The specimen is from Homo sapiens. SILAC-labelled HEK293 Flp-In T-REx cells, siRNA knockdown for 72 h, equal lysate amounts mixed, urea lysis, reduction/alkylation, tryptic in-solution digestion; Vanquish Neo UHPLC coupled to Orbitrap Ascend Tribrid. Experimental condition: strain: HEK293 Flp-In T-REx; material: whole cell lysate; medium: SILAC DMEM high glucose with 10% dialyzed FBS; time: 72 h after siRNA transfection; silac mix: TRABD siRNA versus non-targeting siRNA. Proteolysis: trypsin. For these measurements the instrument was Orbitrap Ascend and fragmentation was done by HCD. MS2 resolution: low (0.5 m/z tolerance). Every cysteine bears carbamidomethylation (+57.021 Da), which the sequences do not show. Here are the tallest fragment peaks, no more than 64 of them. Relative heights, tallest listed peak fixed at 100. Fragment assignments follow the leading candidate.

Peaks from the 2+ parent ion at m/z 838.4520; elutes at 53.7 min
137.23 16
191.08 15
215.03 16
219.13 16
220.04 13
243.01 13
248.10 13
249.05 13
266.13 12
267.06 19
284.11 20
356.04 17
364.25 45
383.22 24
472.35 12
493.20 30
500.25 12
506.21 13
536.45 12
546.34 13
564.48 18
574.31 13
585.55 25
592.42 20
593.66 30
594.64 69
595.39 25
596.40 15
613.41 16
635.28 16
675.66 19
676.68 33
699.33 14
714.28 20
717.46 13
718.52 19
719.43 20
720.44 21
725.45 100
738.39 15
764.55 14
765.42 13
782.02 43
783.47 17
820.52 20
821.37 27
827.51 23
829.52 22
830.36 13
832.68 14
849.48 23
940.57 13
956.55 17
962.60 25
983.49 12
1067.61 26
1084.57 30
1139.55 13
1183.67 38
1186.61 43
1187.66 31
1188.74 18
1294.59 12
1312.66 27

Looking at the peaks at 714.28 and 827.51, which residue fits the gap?
It works out to 113.23, which fits leucine or isoleucine (L/I) (residue mass 113.08).

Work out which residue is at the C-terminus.
That is lysine (K).

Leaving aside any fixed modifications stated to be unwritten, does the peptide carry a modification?
Affirmative: a heavy SILAC label on K14.

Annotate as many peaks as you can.
284.11 [y2], 383.22 [y3], 613.41 [y5], 714.28 [y6], 827.51 [y7], 956.55 [y8], 1084.57 [y9], 1183.67 [y10], 1312.66 [y11], 725.45 [y12++], 782.02 [y13++], 364.25 [b3], 493.20 [b4], 720.44 [b6], 849.48 [b7], 962.60 [b8], 266.13 [y2-H2O], 574.31 [b5-H2O], 592.42 [b5 or y10++], 829.52 [parent-H2O++]

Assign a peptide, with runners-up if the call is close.
LLHEVQELTTEVEK[+8.0142]
Certainty: 0.99

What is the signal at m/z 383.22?
For m/z 383.22, the assignment is y3: the last 3 residues (VEK), charge 1+.